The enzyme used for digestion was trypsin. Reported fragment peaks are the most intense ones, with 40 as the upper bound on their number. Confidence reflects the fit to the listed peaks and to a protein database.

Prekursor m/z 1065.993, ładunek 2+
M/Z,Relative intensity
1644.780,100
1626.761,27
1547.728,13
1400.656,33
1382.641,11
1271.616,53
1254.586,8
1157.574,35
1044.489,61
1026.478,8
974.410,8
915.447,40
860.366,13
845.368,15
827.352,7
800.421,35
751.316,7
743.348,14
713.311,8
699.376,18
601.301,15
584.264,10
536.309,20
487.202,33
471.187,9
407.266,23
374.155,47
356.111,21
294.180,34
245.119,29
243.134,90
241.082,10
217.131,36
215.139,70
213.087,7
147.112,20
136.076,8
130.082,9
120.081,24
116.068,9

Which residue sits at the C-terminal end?
Lysine, i.e. K.

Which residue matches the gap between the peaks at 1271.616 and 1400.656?
It works out to 129.040, which fits glutamate (E) (residue mass 129.043).

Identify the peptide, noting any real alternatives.
IEEDPFENLEDTYELFK
Assignment confidence: near certain

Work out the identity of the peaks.
147.112 -> y1, 294.180 -> y2, 407.266 -> y3, 536.309 -> y4, 699.376 -> y5, 800.421 -> y6, 915.447 -> y7, 1044.489 -> y8, 1157.574 -> y9, 1271.616 -> y10, 1400.656 -> y11, 1547.728 -> y12, 1644.780 -> y13, 243.134 -> b2, 487.202 -> b4, 860.366 -> b7, 974.410 -> b8, 1026.478 -> y8-H2O, 1254.586 -> y10-NH3, 1382.641 -> y11-H2O, 1626.761 -> y13-H2O, 713.311 -> b6-H2O, 215.139 -> a2, 213.087 -> int(DP), 601.301 -> int(PFENL), 120.081 -> Imm-F, 136.076 -> Imm-Y

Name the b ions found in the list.
b2, b4, b7 and b8.